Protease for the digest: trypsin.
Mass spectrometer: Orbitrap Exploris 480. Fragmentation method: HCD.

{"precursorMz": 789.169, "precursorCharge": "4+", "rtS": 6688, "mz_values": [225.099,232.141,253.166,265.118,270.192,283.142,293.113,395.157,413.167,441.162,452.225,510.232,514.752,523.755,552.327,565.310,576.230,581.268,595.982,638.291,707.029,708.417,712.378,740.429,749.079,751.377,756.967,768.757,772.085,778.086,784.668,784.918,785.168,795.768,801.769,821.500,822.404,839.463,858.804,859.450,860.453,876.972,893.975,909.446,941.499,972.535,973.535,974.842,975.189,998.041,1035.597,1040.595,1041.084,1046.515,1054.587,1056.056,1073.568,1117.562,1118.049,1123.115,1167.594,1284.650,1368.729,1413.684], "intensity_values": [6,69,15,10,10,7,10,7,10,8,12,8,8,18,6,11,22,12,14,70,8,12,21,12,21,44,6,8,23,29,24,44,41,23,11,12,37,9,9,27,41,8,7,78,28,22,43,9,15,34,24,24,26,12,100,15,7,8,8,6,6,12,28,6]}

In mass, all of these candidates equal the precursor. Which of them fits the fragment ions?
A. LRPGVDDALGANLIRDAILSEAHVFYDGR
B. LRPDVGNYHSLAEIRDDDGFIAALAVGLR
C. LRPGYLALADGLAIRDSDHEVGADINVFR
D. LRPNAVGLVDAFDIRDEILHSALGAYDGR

D
The matched b and y ions number 4 for A, 1 for B, 1 for C and 28 for D.

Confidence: 0.99
Identified fragments:
* 232.14 = y2+ +GR
* 510.23 = y4+ +YD
* 581.27 = y5+ +A
* 638.29 = y6+ +G
* 751.38 = y7+ +L
* 822.40 = y8+ +A
* 909.45 = y9+ +S
* 1046.52 = y10+ +H
* 523.76 = y10++
* 595.98 = y16+++
* 707.03 = y19+++ +AFD
* 1117.56 = y20++ +D
* 270.19 = b2+ +LR
* 552.33 = b5+ +PNA
* 708.42 = b7+ +VG
* 821.50 = b8+ +L
* 1035.60 = b10+ +VD
* 1368.73 = b13+ +AFD
* 876.97 = b16++ +IRD
* 941.50 = b17++ +E
* 998.04 = b18++ +I
* 1054.59 = b19++ +L
* 1123.12 = b20++ +H
* 749.08 = b20+++
* 778.09 = b21+++ +S
* 801.77 = b22+++ +A
* 839.46 = b23+++ +L
* 974.84 = b27+++
* 514.75 = y10-H2O++
* 253.17 = b2-NH3+
* 784.67 = p-H2O++++
* 784.92 = p-NH3++++
* 225.10 = internal HS
* 283.14 = internal PNA
* 785.17 = p-NH3++++ isotope